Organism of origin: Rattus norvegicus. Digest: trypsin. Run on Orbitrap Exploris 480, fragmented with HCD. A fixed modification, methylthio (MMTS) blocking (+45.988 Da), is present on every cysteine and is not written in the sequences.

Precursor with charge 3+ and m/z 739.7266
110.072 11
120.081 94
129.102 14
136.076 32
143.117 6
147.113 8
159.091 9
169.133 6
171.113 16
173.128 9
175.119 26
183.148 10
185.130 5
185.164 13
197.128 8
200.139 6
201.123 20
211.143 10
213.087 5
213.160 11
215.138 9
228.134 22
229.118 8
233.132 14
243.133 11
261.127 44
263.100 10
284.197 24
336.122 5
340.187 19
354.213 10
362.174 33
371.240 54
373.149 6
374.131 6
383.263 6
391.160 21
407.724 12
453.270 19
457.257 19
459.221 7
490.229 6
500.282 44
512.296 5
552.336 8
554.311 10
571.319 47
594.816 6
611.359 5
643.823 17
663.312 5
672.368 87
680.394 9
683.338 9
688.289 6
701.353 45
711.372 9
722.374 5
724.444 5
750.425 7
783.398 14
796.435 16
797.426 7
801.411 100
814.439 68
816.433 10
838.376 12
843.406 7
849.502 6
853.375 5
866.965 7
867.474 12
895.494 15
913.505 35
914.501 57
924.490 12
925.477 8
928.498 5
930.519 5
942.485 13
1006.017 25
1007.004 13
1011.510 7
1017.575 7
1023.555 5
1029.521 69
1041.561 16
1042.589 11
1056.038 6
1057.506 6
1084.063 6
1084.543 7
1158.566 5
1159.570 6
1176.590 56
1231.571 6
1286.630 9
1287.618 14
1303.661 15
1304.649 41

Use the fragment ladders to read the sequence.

The precursor at m/z 739.7266, charge 3+, has a neutral mass of 2216.158 Da.

The y ladder begins at 19.018 (water plus a proton) and is read from the C-terminus:
y1 175.119: +156.101 = R
y3 371.240: +196.121 = a gap consistent with P + V
y4 500.282: +129.042 = E
y5 571.319: +71.037 = A
y6 672.368: +101.049 = T
y7 801.411: +129.043 = E
y8 914.501: +113.090 = L/I
y9 1029.521: +115.020 = D
y10 1176.590: +147.069 = F
y11 1304.649: +128.059 = Q
The whole peptide (MH+) lies 912.52 above the last y ion, matching residues left unassigned

b ions read from the N-terminal end; the starting point is a proton (1.007):
b2 261.127: +260.120 = a gap consistent with L/I + M(+15.99), or P + Y
b3 362.174: +101.047 = T
b 701.353: +339.179 = residues left unassigned
b 814.439: +113.086 = L/I
b 913.505: +99.066 = V
b 1041.561: +128.056 = Q
b 1303.661: +262.100 = a gap consistent with C(+45.99) + L/I, or D + F, or M + M

That gives [gap 260.120]T[gap 339.179]LVQFDLETAE[gap 196.121]R; these steps do not settle the rest. L = Leu or Ile.

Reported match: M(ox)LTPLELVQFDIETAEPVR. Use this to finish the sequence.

260.120 Da is M(ox)L, whose residues add up to 260.119.
339.179 Da is PLE, whose residues add up to 339.179.
196.121 Da is PV, whose residues add up to 196.121.
Calculated mass 2216.140 Da; observed 2216.158 Da.

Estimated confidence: 99%
Peak annotations:
| m/z | ion |
|---|---|
| 120.081 | immonium F |
| 175.119 | y1 |
| 183.148 | int(PL-CO) |
| 185.164 | int(LV-CO) |
| 197.128 | b2-CH4SO |
| 200.139 | int(VQ-CO) |
| 201.123 | int(DI-CO) |
| 211.143 | int(PL) |
| 213.160 | int(LV) |
| 215.138 | int(LT) |
| 228.134 | int(VQ) |
| 229.118 | int(DI) |
| 233.132 | a2 |
| 243.133 | int(LE) |
| 261.127 | b2 |
| 263.100 | int(FD) |
| 340.187 | int(PLE) |
| 354.213 | y3-NH3 |
| 362.174 | b3 |
| 371.240 | y3 |
| 391.160 | int(QFD) |
| 453.270 | int(PLEL) |
| 490.229 | int(VQFD) |
| 500.282 | y4 |
| 552.336 | int(PLELV) |
| 571.319 | y5 |
| 643.823 | y11-H2O^2+ |
| 672.368 | y6 |
| 680.394 | int(PLELVQ) |
| 683.338 | b6-H2O |
| 701.353 | b6 |
| 783.398 | y7-H2O |
| 801.411 | y7 |
| 814.439 | b7 |
| 895.494 | b8-H2O |
| 913.505 | b8 |
| 914.501 | y8 |
| 928.498 | y16^2+ |
| 1011.510 | y9-H2O |
| 1023.555 | b9-H2O |
| 1029.521 | y9 |
| 1041.561 | b9 |
| 1159.570 | y10-NH3 |
| 1176.590 | y10 |
| 1286.630 | b11-NH3 |
| 1287.618 | y11-NH3 |
| 1303.661 | b11 |
| 1304.649 | y11 |